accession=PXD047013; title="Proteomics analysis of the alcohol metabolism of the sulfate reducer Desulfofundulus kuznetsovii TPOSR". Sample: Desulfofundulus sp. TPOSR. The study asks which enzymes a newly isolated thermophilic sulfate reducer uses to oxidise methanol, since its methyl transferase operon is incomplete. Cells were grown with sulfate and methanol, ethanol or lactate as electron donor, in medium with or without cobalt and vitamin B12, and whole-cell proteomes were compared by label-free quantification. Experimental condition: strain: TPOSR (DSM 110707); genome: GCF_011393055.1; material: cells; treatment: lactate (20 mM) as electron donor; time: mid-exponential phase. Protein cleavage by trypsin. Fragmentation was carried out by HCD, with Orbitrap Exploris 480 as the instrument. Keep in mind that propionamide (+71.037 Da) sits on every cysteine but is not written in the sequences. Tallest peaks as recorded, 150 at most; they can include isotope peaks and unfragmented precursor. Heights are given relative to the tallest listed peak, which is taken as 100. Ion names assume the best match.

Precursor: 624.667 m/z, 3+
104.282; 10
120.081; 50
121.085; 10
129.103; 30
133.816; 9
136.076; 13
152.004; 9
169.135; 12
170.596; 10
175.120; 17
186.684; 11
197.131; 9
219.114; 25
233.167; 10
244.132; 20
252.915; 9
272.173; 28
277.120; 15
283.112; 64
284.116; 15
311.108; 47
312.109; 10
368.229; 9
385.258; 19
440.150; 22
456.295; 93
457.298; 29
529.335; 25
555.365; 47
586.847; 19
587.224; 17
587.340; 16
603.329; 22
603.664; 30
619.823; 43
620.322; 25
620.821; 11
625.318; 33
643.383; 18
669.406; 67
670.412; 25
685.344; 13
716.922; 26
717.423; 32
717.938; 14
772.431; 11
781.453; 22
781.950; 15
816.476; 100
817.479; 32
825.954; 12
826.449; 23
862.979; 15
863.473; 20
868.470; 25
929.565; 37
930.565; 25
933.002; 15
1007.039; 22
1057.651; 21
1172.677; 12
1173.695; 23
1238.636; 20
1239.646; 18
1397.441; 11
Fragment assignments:
m/z 120.081: immonium F
m/z 121.085: immonium F iso1
m/z 136.076: immonium Y
m/z 175.120: y1
m/z 244.132: internal DK
m/z 272.173: y2
m/z 277.120: internal EF
m/z 283.112: a2
m/z 284.116: a2 iso1
m/z 311.108: b2
m/z 312.109: b2 iso1
m/z 368.229: y3-NH3
m/z 385.258: y3
m/z 440.150: b3
m/z 456.295: y4
m/z 457.298: y4 iso1
m/z 529.335: y9²⁺
m/z 555.365: y5
m/z 586.847: y10²⁺
m/z 587.224: b4
m/z 603.329: parent-CH4SO³⁺
m/z 603.664: parent-CH4SO³⁺ iso1
m/z 643.383: y11²⁺
m/z 669.406: y6
m/z 670.412: y6 iso1
m/z 716.922: y12²⁺
m/z 717.423: y12²⁺ iso1
m/z 772.431: y13-H2O²⁺
m/z 781.453: y13²⁺
m/z 781.950: y13²⁺ iso1
m/z 816.476: y7
m/z 817.479: y7 iso1
m/z 862.979: y14²⁺
m/z 929.565: y8
m/z 930.565: y8 iso1
m/z 1057.651: y9
m/z 1172.677: y10
Hits:
  M(+15.99)YEFIDKLFNVALPR (0.99)
Chemical formula: C88H134N20O23S
Explained intensity: 69%
Bond coverage: 14 of 14
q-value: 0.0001
Measured neutral mass: 1870.979 Da